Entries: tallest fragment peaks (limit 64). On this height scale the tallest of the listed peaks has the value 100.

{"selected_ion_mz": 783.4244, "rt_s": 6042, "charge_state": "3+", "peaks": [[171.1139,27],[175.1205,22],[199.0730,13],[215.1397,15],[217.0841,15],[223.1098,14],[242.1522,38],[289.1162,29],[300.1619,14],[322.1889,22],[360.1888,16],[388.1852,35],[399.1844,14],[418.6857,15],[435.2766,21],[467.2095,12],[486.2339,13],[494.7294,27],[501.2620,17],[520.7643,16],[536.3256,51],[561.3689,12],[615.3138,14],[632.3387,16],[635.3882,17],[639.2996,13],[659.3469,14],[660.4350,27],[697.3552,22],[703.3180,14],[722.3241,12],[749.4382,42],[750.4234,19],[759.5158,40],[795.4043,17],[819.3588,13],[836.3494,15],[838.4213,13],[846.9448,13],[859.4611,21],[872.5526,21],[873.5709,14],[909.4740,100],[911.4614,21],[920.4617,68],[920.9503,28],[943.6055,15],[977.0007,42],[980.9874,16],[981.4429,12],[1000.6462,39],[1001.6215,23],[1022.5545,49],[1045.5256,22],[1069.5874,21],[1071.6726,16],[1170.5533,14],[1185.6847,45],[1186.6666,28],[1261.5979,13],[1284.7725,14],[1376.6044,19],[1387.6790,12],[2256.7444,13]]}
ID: EDDKPHNPMVNAGAIVVTSLIK
Match probability: 0.90
Close rivals: none in contention
Chemical formula: C102H170N28O33S
Calculated monoisotopic mass: 2347.2206 Da
Matched intensity: 17%
Bonds covered: 10 of 21
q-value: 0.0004
Source protein: Glutaminase kidney isoform, mitochondrial (GLS, O94925)
Location: 325-346
Protein's organism: Homo sapiens
Neutral mass: 2347.251 Da
Fragment annotation: 217.0841 -> a2, 418.6857 -> b7++, 467.2095 -> b8++, 561.3689 -> y5, 660.4350 -> y6, 703.3180 -> b13++, 722.3241 -> b6, 759.5158 -> y7, 836.3494 -> b7, 943.6055 -> y9, 1000.6462 -> y10, 1071.6726 -> y11, 1284.7725 -> y13

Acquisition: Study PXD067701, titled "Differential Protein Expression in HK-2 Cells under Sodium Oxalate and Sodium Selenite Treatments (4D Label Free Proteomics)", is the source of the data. The sample was taken from Homo sapiens. Sample details: strain: HK-2; material: cells; treatment: sodium oxalate. The digesting enzyme was trypsin. Instrument: Q Exactive; fragmentation: HCD.